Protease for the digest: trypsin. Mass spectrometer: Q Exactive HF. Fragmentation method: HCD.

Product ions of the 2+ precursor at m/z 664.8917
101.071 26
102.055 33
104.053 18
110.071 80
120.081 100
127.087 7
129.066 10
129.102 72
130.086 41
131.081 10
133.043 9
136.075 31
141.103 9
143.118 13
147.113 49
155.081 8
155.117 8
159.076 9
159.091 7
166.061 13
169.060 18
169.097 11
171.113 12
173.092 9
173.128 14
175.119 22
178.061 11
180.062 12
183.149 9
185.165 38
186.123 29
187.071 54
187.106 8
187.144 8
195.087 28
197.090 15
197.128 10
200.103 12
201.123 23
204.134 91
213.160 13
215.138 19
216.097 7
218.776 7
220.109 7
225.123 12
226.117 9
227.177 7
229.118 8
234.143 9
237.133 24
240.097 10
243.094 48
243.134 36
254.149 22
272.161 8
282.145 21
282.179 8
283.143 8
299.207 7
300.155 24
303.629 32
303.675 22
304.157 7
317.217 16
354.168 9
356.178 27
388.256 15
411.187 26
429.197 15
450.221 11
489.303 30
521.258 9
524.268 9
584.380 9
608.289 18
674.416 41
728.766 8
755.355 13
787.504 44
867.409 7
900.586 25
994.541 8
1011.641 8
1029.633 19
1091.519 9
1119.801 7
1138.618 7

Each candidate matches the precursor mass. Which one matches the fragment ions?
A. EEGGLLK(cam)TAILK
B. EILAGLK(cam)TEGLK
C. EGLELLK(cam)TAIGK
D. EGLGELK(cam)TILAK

C; EGLELLK(cam)TAIGK.

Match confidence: good
Assignments:
204.134	y2+
129.102	y1-H2O+
187.071	b2+
147.113	y1+
787.504	y7+
130.086	y1-NH3+
674.416	y6+
102.055	a1+
489.303	y5+
186.123	y2-H2O+
411.187	b4-H2O+
900.586	y8+
300.155	b3+
282.145	b3-H2O+
1029.633	y9+
169.060	b2-H2O+
317.217	y3+
388.256	y4+
429.197	b4+
524.268	b5-H2O+
159.076	a2+
272.161	a3+
187.106	y2-NH3+
299.207	y3-H2O+